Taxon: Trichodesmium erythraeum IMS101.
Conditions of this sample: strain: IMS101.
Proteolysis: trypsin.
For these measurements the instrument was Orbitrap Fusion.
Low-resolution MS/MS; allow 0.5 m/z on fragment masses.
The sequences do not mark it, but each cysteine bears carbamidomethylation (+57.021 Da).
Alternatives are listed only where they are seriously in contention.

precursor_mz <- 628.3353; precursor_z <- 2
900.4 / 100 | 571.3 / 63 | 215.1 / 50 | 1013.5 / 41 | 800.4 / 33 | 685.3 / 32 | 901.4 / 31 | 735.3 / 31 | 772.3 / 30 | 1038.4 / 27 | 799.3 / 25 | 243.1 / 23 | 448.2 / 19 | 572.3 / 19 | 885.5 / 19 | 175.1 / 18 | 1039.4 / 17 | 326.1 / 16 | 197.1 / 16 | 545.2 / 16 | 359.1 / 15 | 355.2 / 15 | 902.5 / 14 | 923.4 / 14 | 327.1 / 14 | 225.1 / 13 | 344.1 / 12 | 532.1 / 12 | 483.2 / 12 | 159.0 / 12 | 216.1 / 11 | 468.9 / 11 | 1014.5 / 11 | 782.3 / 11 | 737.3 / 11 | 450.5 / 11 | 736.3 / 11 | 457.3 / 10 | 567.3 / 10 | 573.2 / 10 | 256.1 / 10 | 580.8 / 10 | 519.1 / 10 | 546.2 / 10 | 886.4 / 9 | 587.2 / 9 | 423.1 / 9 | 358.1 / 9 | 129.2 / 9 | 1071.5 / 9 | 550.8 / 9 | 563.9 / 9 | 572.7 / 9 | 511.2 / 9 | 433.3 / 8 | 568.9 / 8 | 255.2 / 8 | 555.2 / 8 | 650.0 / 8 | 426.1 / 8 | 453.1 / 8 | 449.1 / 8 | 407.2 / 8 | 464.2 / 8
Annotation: {"175.1": "y1 +R", "359.1": "y3 +LA", "571.3": "y5 +PD", "685.3": "y6 +N", "799.3": "y7 +N", "900.4": "y8 +T", "1013.5": "y9 +I", "563.9": "y10++ +L", "243.1": "b2 +EL", "457.3": "b4 +IT", "225.1": "b2-H2O", "215.1": "a2", "782.3": "b7 or y7-NH3", "572.3": "y5 iso1", "901.4": "y8 iso1", "1014.5": "y9 iso1"}
Match: ELITNNPDLAR [0.99]
Mods: none
Share of listed intensity explained: 44%
Bonds covered: 8 of 10
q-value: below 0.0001
Protein match: Glycosyl transferase, group 1 (Tery_2168, Q113C3)
Taxon: Trichodesmium erythraeum
Observed mass: 1254.656 Da